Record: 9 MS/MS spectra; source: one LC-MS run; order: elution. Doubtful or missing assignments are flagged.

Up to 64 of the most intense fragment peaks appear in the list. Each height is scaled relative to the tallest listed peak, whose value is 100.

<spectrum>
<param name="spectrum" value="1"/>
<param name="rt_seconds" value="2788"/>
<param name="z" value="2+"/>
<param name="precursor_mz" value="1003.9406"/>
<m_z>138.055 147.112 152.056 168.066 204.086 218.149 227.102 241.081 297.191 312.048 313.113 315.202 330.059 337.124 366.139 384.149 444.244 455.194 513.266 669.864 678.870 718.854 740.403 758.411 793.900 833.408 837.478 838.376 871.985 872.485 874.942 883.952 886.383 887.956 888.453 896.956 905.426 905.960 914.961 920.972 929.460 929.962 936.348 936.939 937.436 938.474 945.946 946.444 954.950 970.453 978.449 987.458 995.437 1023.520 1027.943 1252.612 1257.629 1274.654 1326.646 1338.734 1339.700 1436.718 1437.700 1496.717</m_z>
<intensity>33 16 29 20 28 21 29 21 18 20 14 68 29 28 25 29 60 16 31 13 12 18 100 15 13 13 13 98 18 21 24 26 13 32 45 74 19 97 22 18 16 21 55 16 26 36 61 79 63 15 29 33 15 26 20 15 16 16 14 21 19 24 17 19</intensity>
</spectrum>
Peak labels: 147.11 y1 +K, 218.15 y2 +A, 315.20 y3 +P, 1023.52 b10, 1257.63 b12 +PH, 297.19 y3-H2O, 886.38 y8-H3PO4, 1252.61 y11-H3PO4, 718.85 y13-H3PO4++, 833.41 y16-H3PO4++, 313.11 b3-H2O, 384.15 b4-H2O, 1326.65 b13-H3PO4, 954.95 parent-H3PO4++
Candidates, best first:
* ENSAAPSPIRPHS[+79.9663]TS[+79.9663]PAK - 0.50
* ENSAAPSPIRPHST[+79.9663]S[+79.9663]PAK - 0.45
The peaks do not settle the modification site.
Source protein: Paralemmin-1 (Palm, Q920Q0)

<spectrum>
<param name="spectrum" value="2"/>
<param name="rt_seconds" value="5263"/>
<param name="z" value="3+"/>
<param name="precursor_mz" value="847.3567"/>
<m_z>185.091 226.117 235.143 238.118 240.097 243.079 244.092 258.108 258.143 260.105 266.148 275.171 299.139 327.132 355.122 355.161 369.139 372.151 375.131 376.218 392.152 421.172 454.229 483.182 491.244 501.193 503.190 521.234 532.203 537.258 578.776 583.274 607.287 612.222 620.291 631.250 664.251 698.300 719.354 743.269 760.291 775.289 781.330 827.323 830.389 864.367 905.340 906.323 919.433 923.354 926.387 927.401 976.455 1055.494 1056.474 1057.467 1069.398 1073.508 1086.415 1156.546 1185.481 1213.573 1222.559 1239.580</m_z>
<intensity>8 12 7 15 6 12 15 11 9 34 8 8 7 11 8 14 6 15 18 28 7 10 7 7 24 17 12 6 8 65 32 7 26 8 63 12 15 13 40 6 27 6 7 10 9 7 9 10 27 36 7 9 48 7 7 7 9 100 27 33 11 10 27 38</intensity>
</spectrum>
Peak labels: 275.17 y2 +QK, 376.22 y3 +T, 491.24 y4 +D, 620.29 y5 +E, 719.35 y6 +V, 919.43 y8 +AE, 976.46 y9 +G, 1073.51 y10 +P, 537.26 y10++, 260.11 b2 +MQ, 375.13 b3 +D, 503.19 b4 +Q, 631.25 b5 +Q, 760.29 b6 +E, 923.35 b7 +Y, 1086.42 b8 +Y, 1185.48 b9 +V, 258.14 y2-NH3, 830.39 y7-H2O, 1055.49 y10-H2O, 1056.47 y10-NH3, 1156.55 y11-H3PO4, 578.78 y11-H3PO4++, 243.08 b2-NH3, 743.27 b6-NH3, 905.34 b7-H2O, 906.32 b7-NH3, 1069.40 b8-NH3, 226.12 internal-PGA, 240.10 internal-QE-H2O, 244.09 internal-QD, 258.11 internal-QE, 299.14 internal-YY-CO, 327.13 internal-YY, 355.16 internal-PGAE, 372.15 internal-QDQ, 421.17 internal-QEY, 454.23 internal-PGAEV, 501.19 internal-DQQE, 583.27 internal-PGAEVE
Candidates, best first:
* MQDQQEYYVTT[+79.9663]PGAEVEDTQK - 0.98
Formula: C104H159N26O44PS; Calculated monoisotopic mass: 2539.0462 Da; Mass error: +0.8 ppm; Matched intensity: 76%

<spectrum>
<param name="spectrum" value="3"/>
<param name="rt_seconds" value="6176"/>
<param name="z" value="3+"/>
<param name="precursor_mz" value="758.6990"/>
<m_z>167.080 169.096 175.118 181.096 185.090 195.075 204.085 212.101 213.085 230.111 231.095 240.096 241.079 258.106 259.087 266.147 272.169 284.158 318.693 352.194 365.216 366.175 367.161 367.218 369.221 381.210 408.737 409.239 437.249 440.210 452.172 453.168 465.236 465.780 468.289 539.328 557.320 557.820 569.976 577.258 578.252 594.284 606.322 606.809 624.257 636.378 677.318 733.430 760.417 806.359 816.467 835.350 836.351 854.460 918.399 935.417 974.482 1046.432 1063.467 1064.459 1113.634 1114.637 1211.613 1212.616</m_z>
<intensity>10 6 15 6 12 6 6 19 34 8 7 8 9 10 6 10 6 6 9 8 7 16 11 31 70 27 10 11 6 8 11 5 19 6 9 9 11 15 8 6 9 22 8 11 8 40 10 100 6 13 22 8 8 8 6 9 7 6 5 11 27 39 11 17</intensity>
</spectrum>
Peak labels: 175.12 y1 +R, 272.17 y2 +P, 369.22 y3 +P, 468.29 y4 +V, 539.33 y5 +A, 636.38 y6 +P, 318.69 y6++, 733.43 y7 +P, 367.22 y7++, 1211.61 y11, 258.11 b2 +QE, 624.26 b6, 835.35 b8 +PN, 1063.47 b10 +VE, 352.19 y3-NH3, 816.47 y8-H3PO4, 408.74 y8-H3PO4++, 1113.63 y11-H3PO4, 557.32 y11-H3PO4++, 240.10 b2-H2O, 241.08 b2-NH3, 452.17 b4-H2O, 1046.43 b10-NH3, 230.11 a2, 167.08 internal-PS-H2O, 169.10 internal-PA, 185.09 internal-PS, 212.10 internal-PN, 213.09 internal-PD, 266.15 internal-PPA, 365.22 internal-PPAV, 366.18 internal-PGPN, 367.16 internal-PDPG, 440.21 internal-PNVE, 578.25 internal-PDPGPN, 594.28 internal-PGPNVE, 557.82 y11-H3PO4++ isotope, 836.35 b8 isotope
Candidates, best first:
* QEPDPGPNVEPSIT[+79.9663]PPAVPPR - 0.95
Formula: C97H153N26O35P; Calculated monoisotopic mass: 2273.0729 Da; Mass error: +1.0 ppm; Matched intensity: 70%; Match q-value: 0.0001

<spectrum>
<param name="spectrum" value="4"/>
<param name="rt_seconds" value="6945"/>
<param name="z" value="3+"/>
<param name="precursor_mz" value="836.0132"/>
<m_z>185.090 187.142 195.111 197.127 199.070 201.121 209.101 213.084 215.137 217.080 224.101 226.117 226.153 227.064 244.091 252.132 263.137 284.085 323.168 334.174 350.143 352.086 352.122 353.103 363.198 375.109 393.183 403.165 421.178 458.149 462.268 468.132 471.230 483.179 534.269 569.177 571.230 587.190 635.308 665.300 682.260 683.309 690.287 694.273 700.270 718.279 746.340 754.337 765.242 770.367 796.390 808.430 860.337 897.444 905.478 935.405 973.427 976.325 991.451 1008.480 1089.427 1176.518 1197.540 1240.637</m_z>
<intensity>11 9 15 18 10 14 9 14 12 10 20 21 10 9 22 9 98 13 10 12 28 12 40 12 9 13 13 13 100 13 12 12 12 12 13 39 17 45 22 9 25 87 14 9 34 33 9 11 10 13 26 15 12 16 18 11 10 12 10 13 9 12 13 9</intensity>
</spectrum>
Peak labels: 263.14 y2 +PF, 334.17 y3 +A, 471.23 y4 +H, 683.31 y6 +PD, 796.39 y7 +L, 897.44 y8 +T, 1197.54 y11 +GDQ, 244.09 b2 +EN, 665.30 y6-H2O, 1008.48 y9-NH3, 754.34 y15-H3PO4++, 227.06 b2-NH3, 284.09 b3-NH3, 587.19 b6-NH3, 700.27 b7-NH3, 350.14 internal-PDH, 352.09 internal-PSS[+79.9663], 421.18 internal-PDHA
Candidates, best first:
* ENGSDTLPSS[+79.9663]PGSGDQTLPDHAPF - 0.80
* ENGSDTLPSSPGS[+79.9663]GDQTLPDHAPF - 0.05
The peaks do not settle the modification site.
Source protein: Tumor protein D54 (Tpd52l2, Q6PCT3)

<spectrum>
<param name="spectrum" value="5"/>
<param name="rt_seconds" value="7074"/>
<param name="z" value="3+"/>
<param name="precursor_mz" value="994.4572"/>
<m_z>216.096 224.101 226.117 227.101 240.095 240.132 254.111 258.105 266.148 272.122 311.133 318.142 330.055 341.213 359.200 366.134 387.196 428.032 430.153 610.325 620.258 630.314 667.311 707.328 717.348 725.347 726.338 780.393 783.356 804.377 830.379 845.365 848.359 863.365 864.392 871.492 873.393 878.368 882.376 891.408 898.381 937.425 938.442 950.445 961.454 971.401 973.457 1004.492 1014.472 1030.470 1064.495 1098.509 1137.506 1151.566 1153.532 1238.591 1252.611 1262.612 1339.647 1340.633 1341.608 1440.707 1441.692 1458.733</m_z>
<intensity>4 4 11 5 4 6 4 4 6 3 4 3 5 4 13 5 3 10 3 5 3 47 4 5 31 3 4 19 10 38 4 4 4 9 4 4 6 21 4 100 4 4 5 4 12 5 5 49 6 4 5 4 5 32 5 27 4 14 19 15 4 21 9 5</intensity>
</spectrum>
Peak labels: 359.20 y3 +PSR, 630.31 y6 +PSS, 717.35 y7 +S, 804.38 y8 +S, 891.41 y9 +S, 1004.49 y10 +I, 1151.57 y11 +F, 1238.59 y12 +S, 1339.65 y13 +T, 878.37 b8, 873.39 y9-H2O, 667.31 b7-H3PO4, 780.39 b8-H3PO4, 863.37 b17-H2O++, 254.11 internal-SSP-H2O, 272.12 internal-SSP, 610.33 internal-PGRADL
Candidates, best first:
* TS[+79.9663]PGRADLPGSSSTFTTSFISSSPSSPSR - 0.70
* T[+79.9663]SPGRADLPGSSSTFTTSFISSSPSSPSR - 0.20
The peaks do not settle the modification site.
Source protein: Sorbin and SH3 domain-containing protein 2 (Sorbs2, O35413)

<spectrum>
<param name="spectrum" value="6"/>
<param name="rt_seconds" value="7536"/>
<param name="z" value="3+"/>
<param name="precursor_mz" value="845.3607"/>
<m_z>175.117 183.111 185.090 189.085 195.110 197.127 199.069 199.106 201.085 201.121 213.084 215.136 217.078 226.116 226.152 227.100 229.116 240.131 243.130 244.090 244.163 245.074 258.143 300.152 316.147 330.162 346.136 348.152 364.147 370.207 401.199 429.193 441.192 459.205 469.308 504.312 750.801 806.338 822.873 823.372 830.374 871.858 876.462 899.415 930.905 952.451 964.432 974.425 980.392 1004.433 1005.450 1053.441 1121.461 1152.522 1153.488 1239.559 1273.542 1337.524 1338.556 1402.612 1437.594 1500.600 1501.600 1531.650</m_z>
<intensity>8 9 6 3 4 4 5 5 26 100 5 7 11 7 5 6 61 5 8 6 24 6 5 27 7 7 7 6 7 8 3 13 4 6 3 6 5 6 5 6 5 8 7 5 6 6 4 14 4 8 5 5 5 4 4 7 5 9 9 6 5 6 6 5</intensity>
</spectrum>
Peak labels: 244.16 y2 +PK, 830.37 y7, 459.21 y8++ +S, 974.43 y9 +G, 1121.46 y10 +M[+15.9949], 1337.52 y12 +SE, 1500.60 y13 +Y, 750.80 y13++, 871.86 y15++ +LE, 1053.44 y18++ +FSE, 229.12 b2 +DL, 300.15 b3 +A, 429.19 b4 +E, 226.15 y2-H2O, 370.21 y4-H3PO4, 876.46 y9-H3PO4, 1152.52 y11-H3PO4, 1239.56 y12-H3PO4, 1402.61 y13-H3PO4, 1531.65 y14-H3PO4, 822.87 y15-H3PO4++, 930.91 y17-H3PO4++, 1004.43 y18-H3PO4++, 201.12 a2, 401.20 a4, 189.09 internal-SE-CO, 199.07 internal-SE-H2O, 201.09 internal-AE, 215.14 internal-EL-CO, 217.08 internal-SE, 243.13 internal-EL, 330.16 internal-SEL, 346.14 internal-EFS-H2O, 348.15 internal-AEF, 364.15 internal-EFS, 823.37 y15-H3PO4++ isotope, 1501.60 y13 isotope
Candidates, best first:
* DLAEFSELEYSEM[+15.9949]GSSFKGS[+79.9663]PK - 0.95
Formula: C107H161N24O43PS; Calculated monoisotopic mass: 2533.0608 Da; Mass error: -0.2 ppm; Matched intensity: 75%; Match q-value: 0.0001; Source protein: Reticulon-4 (Rtn4, Q9JK11)

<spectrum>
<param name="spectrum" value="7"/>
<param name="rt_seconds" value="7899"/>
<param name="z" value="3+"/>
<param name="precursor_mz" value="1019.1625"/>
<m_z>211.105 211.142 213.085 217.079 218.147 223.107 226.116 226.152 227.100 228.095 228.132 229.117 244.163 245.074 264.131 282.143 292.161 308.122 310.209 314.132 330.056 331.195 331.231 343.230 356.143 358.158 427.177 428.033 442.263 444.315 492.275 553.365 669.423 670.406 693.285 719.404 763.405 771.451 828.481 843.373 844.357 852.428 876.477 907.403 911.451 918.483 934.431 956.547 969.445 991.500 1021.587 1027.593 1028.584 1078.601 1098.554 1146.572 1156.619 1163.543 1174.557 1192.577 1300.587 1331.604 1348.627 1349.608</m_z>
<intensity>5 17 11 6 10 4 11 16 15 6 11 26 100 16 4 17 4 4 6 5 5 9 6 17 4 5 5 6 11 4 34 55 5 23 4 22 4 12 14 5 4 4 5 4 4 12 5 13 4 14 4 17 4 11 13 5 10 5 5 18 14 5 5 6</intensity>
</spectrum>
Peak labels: 244.16 y2 +PK, 343.23 y3 +V, 553.37 y5 +PI, 956.55 y8 +QFQ, 1156.62 y10 +EA, 228.13 b2 +VQ, 719.40 b7, 226.15 y2-H2O, 211.11 b2-NH3, 264.13 internal-PPS-H2O, 282.14 internal-PPS, 310.21 internal-PIV, 356.14 internal-PEE, 427.18 internal-PEEA, 492.28 internal-PPSPL
Candidates, best first:
* VQPPSPLPSSIDSNSS[+79.9663]PEEAQFQPIVPK - 0.60
* VQPPSPLPSSIDSNS[+79.9663]SPEEAQFQPIVPK - 0.15
The peaks do not settle the modification site.

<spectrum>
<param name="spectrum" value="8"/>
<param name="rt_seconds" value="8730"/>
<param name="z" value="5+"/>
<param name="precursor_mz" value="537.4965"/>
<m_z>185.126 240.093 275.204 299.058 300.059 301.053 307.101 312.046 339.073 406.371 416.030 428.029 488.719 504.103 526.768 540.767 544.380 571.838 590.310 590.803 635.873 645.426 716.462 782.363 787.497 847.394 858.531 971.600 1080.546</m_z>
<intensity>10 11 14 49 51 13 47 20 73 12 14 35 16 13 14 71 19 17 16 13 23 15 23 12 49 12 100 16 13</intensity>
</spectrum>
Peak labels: 275.20 y2 +KK, 544.38 y5 +GLV, 645.43 y6 +T, 716.46 y7 +A, 787.50 y8 +A, 858.53 y9 +A, 971.60 y10 +I, 571.84 y12++ +GN, 635.87 y14++ +GA, 782.36 b7, 1080.55 b11, 540.77 b11++, 590.31 b12++ +V, 185.13 internal-IA
Candidates, best first:
* TKEQASHLGGAVFSGAGNIAAATGLVKK - 0.90
Formula: C117H195N35O37; Calculated monoisotopic mass: 2682.4453 Da; Mass error: +0.3 ppm; Matched intensity: 50%; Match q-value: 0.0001; Source protein: Beta-synuclein (Sncb, Q63754)

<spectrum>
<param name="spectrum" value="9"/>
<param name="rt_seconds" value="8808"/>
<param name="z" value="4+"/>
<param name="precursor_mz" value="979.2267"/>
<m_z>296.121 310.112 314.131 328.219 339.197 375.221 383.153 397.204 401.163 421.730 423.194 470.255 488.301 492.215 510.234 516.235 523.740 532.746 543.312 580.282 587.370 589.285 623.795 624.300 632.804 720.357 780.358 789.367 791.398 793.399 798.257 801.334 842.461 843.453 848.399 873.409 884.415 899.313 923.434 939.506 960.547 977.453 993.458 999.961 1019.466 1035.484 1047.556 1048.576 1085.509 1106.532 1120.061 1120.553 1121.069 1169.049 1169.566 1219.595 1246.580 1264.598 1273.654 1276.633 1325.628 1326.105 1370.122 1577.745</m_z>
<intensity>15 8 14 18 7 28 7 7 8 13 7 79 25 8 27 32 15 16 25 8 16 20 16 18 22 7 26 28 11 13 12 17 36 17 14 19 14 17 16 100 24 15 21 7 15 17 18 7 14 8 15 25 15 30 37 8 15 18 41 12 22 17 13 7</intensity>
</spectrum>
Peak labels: 375.22 y3 +IDK, 488.30 y4 +I, 587.37 y5 +V, 960.55 y8 +PFE, 1047.56 y9 +S, 1273.65 y11 +PE, 999.96 y17++, 1035.48 y18++ +A, 1169.05 y21++ +PAV, 1325.63 y24++ +PSE, 977.45 b8, 532.75 b9++ +S, 589.29 b10++ +L, 1264.60 b11 +S, 632.80 b11++, 1577.75 b14 +PSE, 789.37 b14++, 873.41 b16++ +PA, 793.40 y14-H3PO4++, 1120.06 y21-H3PO4++, 1276.63 y24-H3PO4++, 523.74 b9-H2O++, 580.28 b10-H2O++, 1246.58 b11-H2O, 623.80 b11-H2O++, 624.30 b11-NH3++, 780.36 b14-H2O++, 993.46 b19-NH3++, 296.12 internal-PSE-H2O, 314.13 internal-PSE, 339.20 internal-PAVA, 397.20 internal-EPAV, 401.16 internal-SPSE
Candidates, best first:
* KAEHIC[+57.0215]THSLSPSEPAVASVEKDS[+79.9663]PESPFEVIIDK - 0.85
Formula: C167H266N43O61PS; Calculated monoisotopic mass: 3912.8493 Da; Mass error: +7.3 ppm; Matched intensity: 48%; Source protein: Reticulon-3 (Rtn3, Q6RJR6)

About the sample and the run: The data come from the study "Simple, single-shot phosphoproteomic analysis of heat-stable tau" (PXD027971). The study covers Macaca mulatta and Rattus norvegicus. Enzymatic digestion was performed using trypsin. Data were collected on Q Exactive.